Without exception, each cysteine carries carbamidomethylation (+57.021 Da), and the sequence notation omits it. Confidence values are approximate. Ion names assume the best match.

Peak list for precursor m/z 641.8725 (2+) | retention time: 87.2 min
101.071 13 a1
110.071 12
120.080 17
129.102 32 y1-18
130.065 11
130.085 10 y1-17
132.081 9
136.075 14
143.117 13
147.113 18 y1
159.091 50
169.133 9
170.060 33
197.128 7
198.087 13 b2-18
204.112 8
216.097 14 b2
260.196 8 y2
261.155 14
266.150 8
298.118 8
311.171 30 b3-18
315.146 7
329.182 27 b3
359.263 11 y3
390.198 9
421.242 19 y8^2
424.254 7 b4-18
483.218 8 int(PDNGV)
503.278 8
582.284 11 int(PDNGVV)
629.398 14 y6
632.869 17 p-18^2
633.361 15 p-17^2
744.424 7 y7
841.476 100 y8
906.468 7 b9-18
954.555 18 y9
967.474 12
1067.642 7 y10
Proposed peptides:
  QSILPDNGVVLK (confidence 99%)
Error: +0.9 ppm
Explained intensity: 62%
Bonds covered: 8 of 11
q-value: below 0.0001
Residues the ladder does not order: Q1-S2, N7-V9

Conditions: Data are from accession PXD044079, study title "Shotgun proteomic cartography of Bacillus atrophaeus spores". Organism of origin: Bacillus atrophaeus ATCC 9372. Conditions of this sample: strain: ATCC 9372; material: spores; extract: SDS-PAGE single band, trypsin digest. Peptides were produced with trypsin as the protease. Tandem mass spectra were obtained on Q Exactive HF.